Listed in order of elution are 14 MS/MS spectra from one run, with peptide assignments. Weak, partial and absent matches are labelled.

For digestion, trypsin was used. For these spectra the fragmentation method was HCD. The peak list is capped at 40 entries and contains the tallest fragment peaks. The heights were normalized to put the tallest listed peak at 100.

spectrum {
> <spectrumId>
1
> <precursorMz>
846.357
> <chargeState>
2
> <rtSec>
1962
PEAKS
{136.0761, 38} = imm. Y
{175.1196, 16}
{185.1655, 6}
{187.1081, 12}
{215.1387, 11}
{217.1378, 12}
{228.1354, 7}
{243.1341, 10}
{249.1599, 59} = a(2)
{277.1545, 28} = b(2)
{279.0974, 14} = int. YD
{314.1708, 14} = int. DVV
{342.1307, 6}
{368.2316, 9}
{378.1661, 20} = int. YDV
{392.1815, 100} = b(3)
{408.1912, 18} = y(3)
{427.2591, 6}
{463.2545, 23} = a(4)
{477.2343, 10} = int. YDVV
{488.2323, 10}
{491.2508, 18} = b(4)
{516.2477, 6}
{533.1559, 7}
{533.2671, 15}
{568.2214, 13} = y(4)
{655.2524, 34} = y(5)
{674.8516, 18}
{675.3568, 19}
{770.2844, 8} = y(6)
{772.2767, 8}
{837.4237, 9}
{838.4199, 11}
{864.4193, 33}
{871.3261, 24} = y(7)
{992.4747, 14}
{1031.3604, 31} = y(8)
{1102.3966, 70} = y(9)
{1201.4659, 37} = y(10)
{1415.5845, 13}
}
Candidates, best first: {"LYDVVAC[Carbamidomethyl]TDSC[Carbamidomethyl]C[Carbamidomethyl]TK": "high"}
Explained intensity: 68% | Stretches of unproven order: L1-Y2, C12-K14

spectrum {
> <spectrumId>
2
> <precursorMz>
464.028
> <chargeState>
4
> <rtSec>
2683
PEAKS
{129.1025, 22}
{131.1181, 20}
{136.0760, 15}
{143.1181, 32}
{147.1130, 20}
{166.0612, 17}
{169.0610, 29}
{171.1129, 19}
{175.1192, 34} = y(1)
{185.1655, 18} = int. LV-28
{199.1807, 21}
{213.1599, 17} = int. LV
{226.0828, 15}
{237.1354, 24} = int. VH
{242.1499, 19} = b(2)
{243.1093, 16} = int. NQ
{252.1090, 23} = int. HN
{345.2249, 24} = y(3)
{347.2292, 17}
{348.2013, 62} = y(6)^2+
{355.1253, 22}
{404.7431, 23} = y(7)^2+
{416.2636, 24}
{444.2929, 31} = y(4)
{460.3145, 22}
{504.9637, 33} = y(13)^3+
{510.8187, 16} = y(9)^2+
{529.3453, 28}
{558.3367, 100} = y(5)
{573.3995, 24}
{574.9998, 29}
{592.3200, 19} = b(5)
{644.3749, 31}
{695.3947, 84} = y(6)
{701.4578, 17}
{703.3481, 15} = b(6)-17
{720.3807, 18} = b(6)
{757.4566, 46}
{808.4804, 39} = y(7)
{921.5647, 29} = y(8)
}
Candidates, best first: {"LQVHNQLVLLHNVVAR": "high"}
Explained intensity: 58% | Stretches of unproven order: L1-Q2, H4-N5, V14-A15
Probably mixed in: AVLDIGLAR (2+, m/z 464.29): 171.1129 [b(2)], 416.2636 [y(4)], 529.3453 [y(5)], 644.3749 [y(6)], 757.4566 [y(7)]

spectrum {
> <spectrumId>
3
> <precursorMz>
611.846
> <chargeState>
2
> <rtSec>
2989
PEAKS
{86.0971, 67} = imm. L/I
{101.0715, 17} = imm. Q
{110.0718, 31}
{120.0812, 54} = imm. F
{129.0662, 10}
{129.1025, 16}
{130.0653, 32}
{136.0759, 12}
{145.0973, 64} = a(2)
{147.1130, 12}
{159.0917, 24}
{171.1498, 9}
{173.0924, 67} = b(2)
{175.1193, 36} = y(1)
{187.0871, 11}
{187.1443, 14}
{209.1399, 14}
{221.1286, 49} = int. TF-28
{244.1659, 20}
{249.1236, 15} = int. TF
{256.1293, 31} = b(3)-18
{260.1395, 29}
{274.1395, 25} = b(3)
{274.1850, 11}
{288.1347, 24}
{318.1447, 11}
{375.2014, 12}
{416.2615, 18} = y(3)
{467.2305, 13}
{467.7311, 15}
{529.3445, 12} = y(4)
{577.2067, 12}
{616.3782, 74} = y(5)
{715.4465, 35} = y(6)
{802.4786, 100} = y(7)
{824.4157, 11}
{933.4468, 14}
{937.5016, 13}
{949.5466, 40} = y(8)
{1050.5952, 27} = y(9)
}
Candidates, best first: {"TATFSVSILQR": "high"}
Explained intensity: 67% | Stretches of unproven order: T1-A2, L9-Q10

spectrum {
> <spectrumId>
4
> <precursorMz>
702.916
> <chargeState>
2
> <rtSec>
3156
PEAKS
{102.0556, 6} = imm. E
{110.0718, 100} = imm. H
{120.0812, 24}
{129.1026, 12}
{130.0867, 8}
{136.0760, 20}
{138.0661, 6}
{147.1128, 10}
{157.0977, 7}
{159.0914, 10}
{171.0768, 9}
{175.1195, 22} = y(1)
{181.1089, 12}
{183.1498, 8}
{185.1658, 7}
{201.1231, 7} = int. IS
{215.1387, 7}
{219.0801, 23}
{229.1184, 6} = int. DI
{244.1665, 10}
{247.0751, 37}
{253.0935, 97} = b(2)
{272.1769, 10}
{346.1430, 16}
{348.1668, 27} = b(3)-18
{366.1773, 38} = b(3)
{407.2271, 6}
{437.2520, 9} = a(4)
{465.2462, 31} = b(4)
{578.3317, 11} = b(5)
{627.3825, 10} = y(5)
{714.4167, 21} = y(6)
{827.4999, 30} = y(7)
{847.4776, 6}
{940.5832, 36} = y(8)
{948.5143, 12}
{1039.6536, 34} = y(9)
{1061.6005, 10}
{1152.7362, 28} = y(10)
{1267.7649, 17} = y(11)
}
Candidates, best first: {"HDIVIISPILER": "high"}
Explained intensity: 66% | Stretches of unproven order: P8-E11

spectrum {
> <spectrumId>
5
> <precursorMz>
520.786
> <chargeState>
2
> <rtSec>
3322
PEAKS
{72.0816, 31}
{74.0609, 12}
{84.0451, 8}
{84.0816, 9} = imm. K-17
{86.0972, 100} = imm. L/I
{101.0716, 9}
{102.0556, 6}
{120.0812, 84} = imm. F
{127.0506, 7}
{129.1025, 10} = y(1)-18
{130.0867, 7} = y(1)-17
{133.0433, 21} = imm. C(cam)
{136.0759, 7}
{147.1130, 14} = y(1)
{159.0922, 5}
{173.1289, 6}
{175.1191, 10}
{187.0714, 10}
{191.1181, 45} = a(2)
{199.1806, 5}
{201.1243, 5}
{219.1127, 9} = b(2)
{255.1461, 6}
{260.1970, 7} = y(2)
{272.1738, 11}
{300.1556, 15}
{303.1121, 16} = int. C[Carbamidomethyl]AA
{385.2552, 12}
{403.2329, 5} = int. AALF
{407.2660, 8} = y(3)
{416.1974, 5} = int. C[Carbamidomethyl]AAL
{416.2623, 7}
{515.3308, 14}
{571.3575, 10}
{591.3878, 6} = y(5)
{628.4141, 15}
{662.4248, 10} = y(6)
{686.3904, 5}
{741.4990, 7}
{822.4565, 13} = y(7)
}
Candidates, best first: {"AFC[Carbamidomethyl]AALFLK": "high"}
Explained intensity: 62% | Stretches of unproven order: A1-F2, A5-L6

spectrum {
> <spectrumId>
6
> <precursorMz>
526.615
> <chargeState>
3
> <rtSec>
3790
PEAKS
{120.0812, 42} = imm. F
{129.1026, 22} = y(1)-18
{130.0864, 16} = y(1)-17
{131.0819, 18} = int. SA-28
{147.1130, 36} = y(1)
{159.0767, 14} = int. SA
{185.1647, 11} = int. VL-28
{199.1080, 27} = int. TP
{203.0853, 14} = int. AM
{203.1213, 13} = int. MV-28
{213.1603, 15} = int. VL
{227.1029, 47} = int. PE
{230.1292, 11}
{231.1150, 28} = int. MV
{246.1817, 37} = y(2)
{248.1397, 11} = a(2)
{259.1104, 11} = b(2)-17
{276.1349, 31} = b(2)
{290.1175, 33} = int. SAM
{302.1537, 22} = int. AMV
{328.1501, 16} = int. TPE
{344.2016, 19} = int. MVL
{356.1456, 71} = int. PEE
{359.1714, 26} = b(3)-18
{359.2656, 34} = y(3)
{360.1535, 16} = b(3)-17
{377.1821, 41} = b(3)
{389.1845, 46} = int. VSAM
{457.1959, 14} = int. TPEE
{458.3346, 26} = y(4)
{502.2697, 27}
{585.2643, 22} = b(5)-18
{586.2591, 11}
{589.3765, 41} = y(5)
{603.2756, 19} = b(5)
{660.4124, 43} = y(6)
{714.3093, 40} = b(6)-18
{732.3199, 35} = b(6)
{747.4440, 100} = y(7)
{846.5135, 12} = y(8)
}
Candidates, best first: {"QFTPEEVSAMVLVK": "high"}
Explained intensity: 96% | Stretches of unproven order: Q1-F2, P4-E5

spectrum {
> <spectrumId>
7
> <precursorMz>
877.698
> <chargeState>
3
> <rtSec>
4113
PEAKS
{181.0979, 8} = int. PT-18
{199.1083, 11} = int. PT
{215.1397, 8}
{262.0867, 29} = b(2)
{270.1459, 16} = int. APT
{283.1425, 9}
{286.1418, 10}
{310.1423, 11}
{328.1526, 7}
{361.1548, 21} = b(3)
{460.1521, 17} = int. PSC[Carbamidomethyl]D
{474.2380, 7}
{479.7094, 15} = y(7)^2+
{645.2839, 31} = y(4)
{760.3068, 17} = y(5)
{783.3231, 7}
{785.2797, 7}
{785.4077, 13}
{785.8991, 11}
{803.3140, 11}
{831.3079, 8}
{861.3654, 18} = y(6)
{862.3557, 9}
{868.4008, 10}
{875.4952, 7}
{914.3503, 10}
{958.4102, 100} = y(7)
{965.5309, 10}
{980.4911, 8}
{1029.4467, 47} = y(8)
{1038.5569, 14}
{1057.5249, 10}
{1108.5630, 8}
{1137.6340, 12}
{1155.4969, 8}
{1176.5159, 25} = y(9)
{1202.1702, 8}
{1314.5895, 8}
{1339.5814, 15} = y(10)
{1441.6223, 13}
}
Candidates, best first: {"TC[Carbamidomethyl]VPSC[Carbamidomethyl]DQGWTYFAPTDFC[Carbamidomethyl]YR": "fairly high"}
Explained intensity: 60% | Stretches of unproven order: T1-C2, P4-T11, F18-R21

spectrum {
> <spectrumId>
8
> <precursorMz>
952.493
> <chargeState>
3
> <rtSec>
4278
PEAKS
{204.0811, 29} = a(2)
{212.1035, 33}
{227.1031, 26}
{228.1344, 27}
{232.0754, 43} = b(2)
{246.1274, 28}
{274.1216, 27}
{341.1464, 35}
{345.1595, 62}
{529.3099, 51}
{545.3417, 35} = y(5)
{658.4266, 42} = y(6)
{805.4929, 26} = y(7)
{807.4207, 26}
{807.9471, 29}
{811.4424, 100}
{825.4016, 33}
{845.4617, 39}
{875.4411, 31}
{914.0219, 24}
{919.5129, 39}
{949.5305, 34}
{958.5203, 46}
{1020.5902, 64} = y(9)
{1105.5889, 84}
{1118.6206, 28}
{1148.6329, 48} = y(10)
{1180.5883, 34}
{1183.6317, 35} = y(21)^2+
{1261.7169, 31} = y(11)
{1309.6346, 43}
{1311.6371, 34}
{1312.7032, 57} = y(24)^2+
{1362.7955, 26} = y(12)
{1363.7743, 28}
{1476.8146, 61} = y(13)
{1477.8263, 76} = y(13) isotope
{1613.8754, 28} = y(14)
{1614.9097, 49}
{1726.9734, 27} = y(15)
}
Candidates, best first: {"AC[Carbamidomethyl]SGNNQNLAVLHNTLQTNFLASIVR": "fairly high"}
Explained intensity: 39% | Stretches of unproven order: A1-C2, S3-N5, N6-V11, T18-N19, A22-R26

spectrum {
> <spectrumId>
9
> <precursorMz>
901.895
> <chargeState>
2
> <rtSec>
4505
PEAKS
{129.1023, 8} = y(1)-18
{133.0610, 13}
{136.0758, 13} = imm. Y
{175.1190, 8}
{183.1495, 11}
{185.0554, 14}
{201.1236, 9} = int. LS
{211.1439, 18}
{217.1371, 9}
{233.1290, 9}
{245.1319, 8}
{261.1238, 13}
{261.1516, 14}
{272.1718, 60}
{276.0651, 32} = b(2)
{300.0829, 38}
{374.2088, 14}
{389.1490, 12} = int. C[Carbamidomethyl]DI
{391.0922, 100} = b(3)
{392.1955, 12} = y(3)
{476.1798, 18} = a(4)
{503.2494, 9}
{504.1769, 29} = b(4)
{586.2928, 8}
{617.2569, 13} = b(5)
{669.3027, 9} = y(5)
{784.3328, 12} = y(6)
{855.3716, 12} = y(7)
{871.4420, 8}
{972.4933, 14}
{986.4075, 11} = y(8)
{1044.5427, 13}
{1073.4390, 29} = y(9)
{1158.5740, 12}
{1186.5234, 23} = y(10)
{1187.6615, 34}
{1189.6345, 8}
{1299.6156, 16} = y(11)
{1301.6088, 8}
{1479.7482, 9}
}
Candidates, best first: {"DC[Carbamidomethyl]DILLSMADNYMNK": "high"}
Explained intensity: 51% | Stretches of unproven order: D1-C2, N11-Y12, M13-K15

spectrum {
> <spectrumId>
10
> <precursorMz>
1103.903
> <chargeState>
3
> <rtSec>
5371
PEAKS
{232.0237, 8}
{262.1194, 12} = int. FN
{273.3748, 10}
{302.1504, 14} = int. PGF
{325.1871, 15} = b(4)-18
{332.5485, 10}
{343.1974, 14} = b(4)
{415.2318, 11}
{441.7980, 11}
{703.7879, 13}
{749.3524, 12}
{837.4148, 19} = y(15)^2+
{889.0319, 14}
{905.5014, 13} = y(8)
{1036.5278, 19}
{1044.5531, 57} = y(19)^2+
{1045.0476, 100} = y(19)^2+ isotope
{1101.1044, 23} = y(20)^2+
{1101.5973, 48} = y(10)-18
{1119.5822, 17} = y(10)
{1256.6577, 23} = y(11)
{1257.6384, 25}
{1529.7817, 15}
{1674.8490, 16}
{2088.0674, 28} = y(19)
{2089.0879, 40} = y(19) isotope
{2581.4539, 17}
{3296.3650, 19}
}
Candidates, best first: {"AGLTYNDFNILPGFINFGVHDVSLETNITK": "low"}

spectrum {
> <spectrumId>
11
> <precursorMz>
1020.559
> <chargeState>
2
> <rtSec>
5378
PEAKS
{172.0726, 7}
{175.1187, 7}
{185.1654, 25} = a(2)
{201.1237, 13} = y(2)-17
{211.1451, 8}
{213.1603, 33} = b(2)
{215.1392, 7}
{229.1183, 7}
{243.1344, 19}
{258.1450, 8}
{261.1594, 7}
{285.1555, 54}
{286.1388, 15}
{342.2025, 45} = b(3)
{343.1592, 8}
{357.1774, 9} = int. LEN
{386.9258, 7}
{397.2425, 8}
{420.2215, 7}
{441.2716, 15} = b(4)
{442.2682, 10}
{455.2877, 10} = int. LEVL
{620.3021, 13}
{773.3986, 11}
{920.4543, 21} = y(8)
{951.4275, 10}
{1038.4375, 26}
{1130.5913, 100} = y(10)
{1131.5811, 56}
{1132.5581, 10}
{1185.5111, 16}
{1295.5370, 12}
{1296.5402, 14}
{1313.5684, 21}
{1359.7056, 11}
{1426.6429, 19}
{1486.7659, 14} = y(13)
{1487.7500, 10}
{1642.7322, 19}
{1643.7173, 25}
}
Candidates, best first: {"VLEVLENIPIFGSYTFAK": "fairly high"}
Explained intensity: 39% | Stretches of unproven order: V1-L2, E6-I8, P9-I10, F11-K18
Probably mixed in: NGLISEIQFSSEDAEWSK (2+, m/z 1020.48): 172.0726 [b(2)], 285.1555 [b(3)], 620.3021 [y(5)], 1038.4375 [y(9)], 1185.5111 [y(10)], 1313.5684 [y(11)], 1426.6429 [y(12)], 1642.7322 [y(14)]

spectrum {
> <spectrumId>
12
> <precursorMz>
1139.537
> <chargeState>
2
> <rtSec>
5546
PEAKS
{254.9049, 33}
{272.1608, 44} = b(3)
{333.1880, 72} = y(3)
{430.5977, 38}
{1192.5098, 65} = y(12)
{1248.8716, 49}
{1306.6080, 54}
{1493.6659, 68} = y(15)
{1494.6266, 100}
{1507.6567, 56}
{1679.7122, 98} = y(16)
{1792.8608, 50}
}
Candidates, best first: {"SAIVDIWGMLMANAGGNEDGTR": "low"}

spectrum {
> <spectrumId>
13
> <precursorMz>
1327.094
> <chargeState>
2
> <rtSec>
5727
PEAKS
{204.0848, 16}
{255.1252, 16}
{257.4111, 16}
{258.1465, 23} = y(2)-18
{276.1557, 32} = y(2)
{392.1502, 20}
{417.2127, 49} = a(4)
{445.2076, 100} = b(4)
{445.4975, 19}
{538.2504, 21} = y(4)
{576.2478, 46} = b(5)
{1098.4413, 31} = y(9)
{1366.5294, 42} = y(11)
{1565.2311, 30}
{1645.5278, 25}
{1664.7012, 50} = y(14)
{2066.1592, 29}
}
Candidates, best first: {"[Gln->pyro-Glu]-QGYIMATQIGQIMHGMEQDFDEK": "fairly high"}
Explained intensity: 70% | Stretches of unproven order: Q1-I4, A6-I9, G10-I12, M13-H14, G15-D19, F20-D21, E22-K23

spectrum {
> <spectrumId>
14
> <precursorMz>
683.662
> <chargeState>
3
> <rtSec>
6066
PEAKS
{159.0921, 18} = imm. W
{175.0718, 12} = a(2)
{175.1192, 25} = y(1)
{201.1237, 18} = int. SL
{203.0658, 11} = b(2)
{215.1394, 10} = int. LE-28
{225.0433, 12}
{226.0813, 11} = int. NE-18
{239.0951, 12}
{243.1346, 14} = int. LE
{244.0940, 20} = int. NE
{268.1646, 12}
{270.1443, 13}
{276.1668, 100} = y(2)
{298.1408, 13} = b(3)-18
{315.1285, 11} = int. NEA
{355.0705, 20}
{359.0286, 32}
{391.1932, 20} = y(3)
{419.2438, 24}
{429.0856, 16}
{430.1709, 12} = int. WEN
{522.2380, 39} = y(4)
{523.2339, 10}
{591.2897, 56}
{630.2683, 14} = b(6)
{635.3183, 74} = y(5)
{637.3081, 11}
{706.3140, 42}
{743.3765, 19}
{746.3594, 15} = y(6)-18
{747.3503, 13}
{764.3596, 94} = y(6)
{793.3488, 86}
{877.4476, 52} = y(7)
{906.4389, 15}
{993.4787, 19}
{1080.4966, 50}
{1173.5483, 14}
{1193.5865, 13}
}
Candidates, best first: {"DSLNEAWENLLELMDTR": "high"}
Explained intensity: 54% | Stretches of unproven order: D1-S2, L3-A6, W7-L10
Probably mixed in: SSLGPLGMLLSSLSDGDMIR (3+, m/z 683.69): 419.2438 [y(3)], 591.2897 [y(5)], 706.3140 [y(6)], 743.3765 [b(8)], 793.3488 [y(7)], 906.4389 [y(8)], 1080.4966 [y(10)], 1193.5865 [y(11)]